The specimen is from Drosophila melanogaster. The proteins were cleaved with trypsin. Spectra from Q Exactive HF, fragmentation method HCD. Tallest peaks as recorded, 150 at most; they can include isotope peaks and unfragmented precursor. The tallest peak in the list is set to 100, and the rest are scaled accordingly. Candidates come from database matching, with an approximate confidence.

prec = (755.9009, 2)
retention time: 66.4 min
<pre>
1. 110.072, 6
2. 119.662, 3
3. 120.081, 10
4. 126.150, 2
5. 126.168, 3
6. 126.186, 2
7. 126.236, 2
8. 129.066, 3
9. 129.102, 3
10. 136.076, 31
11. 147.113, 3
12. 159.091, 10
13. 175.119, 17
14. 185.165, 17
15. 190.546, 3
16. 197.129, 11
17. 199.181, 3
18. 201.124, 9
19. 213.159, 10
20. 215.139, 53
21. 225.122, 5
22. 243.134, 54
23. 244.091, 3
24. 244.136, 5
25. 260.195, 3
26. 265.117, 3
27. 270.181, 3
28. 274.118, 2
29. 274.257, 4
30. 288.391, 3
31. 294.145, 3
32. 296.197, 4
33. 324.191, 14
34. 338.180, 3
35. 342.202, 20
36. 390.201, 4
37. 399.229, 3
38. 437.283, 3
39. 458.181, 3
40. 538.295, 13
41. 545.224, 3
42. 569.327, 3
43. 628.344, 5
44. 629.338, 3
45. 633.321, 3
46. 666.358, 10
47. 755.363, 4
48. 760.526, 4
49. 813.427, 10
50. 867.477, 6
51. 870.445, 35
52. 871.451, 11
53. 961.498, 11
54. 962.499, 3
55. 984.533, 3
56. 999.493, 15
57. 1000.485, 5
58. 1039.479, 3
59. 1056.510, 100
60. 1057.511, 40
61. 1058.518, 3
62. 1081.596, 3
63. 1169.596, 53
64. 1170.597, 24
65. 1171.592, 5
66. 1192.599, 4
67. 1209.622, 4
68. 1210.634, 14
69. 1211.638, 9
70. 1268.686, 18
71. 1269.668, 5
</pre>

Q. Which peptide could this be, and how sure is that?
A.
1) EIVLGEGFQSLYR (confident)

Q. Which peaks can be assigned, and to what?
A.
m/z 120.081: imm(F)
m/z 136.076: imm(Y)
m/z 175.119: y1
m/z 185.165: int(IV-28)
m/z 201.124: int(SL)
m/z 213.159: int(IV)
m/z 215.139: a2
m/z 225.122: b2-18
m/z 243.134: b2
m/z 244.091: int(GEG)
m/z 244.136: b2+i
m/z 270.181: int(VLG)
m/z 324.191: b3-18
m/z 338.180: y2
m/z 342.202: b3
m/z 538.295: y4
m/z 666.358: y5
m/z 813.427: y6
m/z 870.445: y7
m/z 871.451: y7+i
m/z 999.493: y8
m/z 1039.479: y9-17
m/z 1056.510: y9
m/z 1057.511: y9+i
m/z 1058.518: y9+2i
m/z 1169.596: y10
m/z 1170.597: y10+i
m/z 1171.592: y10+2i